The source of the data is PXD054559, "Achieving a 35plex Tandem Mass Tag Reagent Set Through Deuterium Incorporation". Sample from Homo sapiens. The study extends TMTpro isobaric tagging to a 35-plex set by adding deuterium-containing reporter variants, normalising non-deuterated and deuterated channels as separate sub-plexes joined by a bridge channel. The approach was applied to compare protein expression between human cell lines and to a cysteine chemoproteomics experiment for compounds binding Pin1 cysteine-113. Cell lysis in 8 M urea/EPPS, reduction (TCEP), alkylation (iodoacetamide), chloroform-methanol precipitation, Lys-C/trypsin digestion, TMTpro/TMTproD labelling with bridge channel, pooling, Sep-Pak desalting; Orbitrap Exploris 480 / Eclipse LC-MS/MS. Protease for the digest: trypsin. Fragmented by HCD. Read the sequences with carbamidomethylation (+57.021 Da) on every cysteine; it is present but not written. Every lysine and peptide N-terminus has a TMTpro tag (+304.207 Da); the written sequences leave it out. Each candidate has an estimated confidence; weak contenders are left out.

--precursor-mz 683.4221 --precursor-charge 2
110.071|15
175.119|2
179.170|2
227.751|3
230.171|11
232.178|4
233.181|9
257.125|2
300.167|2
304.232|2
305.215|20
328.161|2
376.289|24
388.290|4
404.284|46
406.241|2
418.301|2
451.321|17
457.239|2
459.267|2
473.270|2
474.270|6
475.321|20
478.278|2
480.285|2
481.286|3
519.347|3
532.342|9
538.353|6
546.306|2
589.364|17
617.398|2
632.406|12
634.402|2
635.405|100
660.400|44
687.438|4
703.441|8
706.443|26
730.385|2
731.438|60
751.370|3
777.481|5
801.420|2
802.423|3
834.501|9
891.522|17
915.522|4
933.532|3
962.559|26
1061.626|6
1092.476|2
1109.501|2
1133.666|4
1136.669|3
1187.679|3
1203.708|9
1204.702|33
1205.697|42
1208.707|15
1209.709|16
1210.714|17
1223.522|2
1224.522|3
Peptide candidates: {"VAGGAAPSK": "90%"}
Modifications: only the fixed ones | Molecular formula: C48[13C]14H106N12[15N]4O17 | Theoretical neutral mass: 1364.8273 Da | Share of listed intensity explained: 65% | Observed mass: 1364.830 Da
Peak assignments: 635.405 [y3]; 731.438 [b6]; 404.284 [b1]; 660.400 [b5]; 962.559 [y8]; 706.443 [y4]; 376.289 [a1]; 475.321 [b2]; 305.215 [intact tag]; 891.522 [y7]; 589.364 [b4]; 451.321 [y1]; 632.406 [a5]; 532.342 [b3]; 834.501 [y6]; 703.441 [a6]; 538.353 [y2]; 777.481 [y5]; 915.522 [b8]; 617.398 [y3-H2O]; 473.270 [y8-NH3^2]; 257.125 [internal AGGA]
Likely also present: ITPAHDQNDYEVGQR, charge 3, m/z 683.01; its peaks: 175.119 [y1]; 459.267 [y4]; 519.347 [b2]; 687.438 [b4]; 751.370 [y6]; 1223.522 [y10]